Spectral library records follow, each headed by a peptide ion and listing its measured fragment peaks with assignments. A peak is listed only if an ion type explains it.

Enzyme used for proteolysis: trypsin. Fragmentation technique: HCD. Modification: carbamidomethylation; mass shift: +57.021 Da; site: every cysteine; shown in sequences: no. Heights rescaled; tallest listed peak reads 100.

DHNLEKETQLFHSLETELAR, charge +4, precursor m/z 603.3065
<peaks>
253.093,100 <b2>
718.373,83 <y6>
589.330,76 <y5>
918.489,66 <y8>
831.456,41 <y7>
367.137,37 <b3>
175.119,34 <y1>
359.240,32 <y3>
609.261,32 <b5>
225.098,31 <a2>
480.220,26 <b4>
488.286,25 <y4>
1055.546,24 <y9>
173.129,22 <int SL-CO>
228.134,21 <int NL>
700.365,19 <y6-H2O>
528.277,18 <y9^2>
230.113,17 <int TQ>
772.902,17 <y13^2>
200.139,16 <int NL-CO>
246.157,14 <y2>
519.274,13 <y9-H2O^2>
201.123,12 <int SL>
1202.607,12 <y10>
599.304,11 <p-NH3^4 isotope>
235.083,11 <b2-H2O>
498.579,11 <b12^3 isotope>
900.474,11 <y8-H2O>
285.134,10 <int FH>
349.126,10 <b3-H2O>
713.871,10 <y12-NH3^2>
424.697,10 <b7-H2O^2>
837.428,9 <y14^2>
720.038,9 <y18^3>
252.110,9 <int HN>
599.053,9 <p-NH3^4>
658.355,8 <y11^2>
527.254,8 <b13^3>
498.240,8 <b12^3>
781.376,8 <b13-H2O^2>
598.803,8 <p-H2O^4>
433.703,7 <b7^2>
</peaks>
Confidence: very high

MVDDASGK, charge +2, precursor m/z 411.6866
<peaks>
203.122,100 <a2>
104.053,77 <Imm-M>
592.258,37 <y6>
291.167,24 <y3>
204.136,19 <y2>
72.082,19 <Imm-V>
691.326,19 <y7>
362.204,18 <y4>
129.103,17 <y1-H2O>
231.116,11 <b2>
477.232,10 <y5>
147.113,10 <y1>
84.081,6 <Imm-K-NH3>
231.063,6 <int DD>
302.098,5 <int DDA>
130.086,4 <y1-NH3>
273.155,4 <y3-H2O>
186.124,4 <y2-H2O>
574.246,3 <y6-H2O>
344.193,2 <y4-H2O>
215.103,2 <int VD>
389.132,2 <int DDAS>
330.129,2 <int VDD>
159.078,2 <int AS>
187.108,2 <y2-NH3>
274.103,1 <int DAS>
</peaks>
Confidence: very high

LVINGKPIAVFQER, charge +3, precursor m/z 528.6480
<peaks>
959.531,100 <y8>
185.165,88 <a2>
213.160,30 <b2>
186.124,29 <int GK>
120.081,22 <Imm-F>
579.288,22 <y4>
749.393,20 <y6>
175.119,13 <y1>
678.356,12 <y5>
183.149,11 <int PI-CO>
228.134,9 <int IN>
300.166,8 <int NGK>
200.138,7 <int IN-CO>
432.219,6 <y3>
862.472,6 <y7>
282.183,6 <int PIA>
285.155,5 <int ING>
480.269,5 <y8^2>
1144.646,5 <y10>
211.144,5 <int PI>
942.501,4 <y8-NH3>
381.250,4 <int PIAV>
304.161,3 <y2>
158.093,3 <y1-NH3>
</peaks>
Confidence: very high

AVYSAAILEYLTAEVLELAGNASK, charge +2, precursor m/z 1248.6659
<peaks>
563.283,100 <b6>
1302.686,87 <y13>
476.249,73 <y5>
547.286,72 <y6>
676.365,64 <b7>
902.499,57 <y9>
660.373,52 <y7>
1578.862,52 <y15>
1415.771,52 <y14>
356.191,49 <int LAGN>
1130.609,47 <y11>
243.109,47 <int AGN>
1820.986,47 <y17>
1201.638,46 <y12>
789.423,41 <y8>
1707.879,41 <y16>
545.275,36 <b6-H2O>
474.234,34 <b5-H2O>
1001.573,30 <y10>
393.177,28 <int YSAA>
492.246,27 <b5>
242.150,24 <int LAG>
919.481,22 <b9 isotope>
185.129,21 <int AI>
918.483,20 <b9>
658.356,20 <b7-H2O>
234.145,19 <y2>
419.226,18 <y4>
535.287,17 <a6>
</peaks>
Confidence: very high

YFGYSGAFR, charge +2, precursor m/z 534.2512
<peaks>
136.076,100 <Imm-Y>
757.364,56 <y7>
283.145,51 <a2>
120.081,39 <Imm-F>
537.279,17 <y5>
904.433,13 <y8>
175.119,9 <y1>
311.139,8 <b2>
700.342,7 <y6>
450.247,6 <y4>
368.161,5 <b3>
305.160,4 <y2-NH3>
158.093,2 <y1-NH3>
520.253,2 <y5-NH3>
739.352,2 <y7-H2O>
205.098,1 <int FG>
322.188,1 <y2>
216.099,1 <int SGA>
376.198,1 <y3-NH3>
251.103,1 <int YS>
</peaks>
Confidence: very high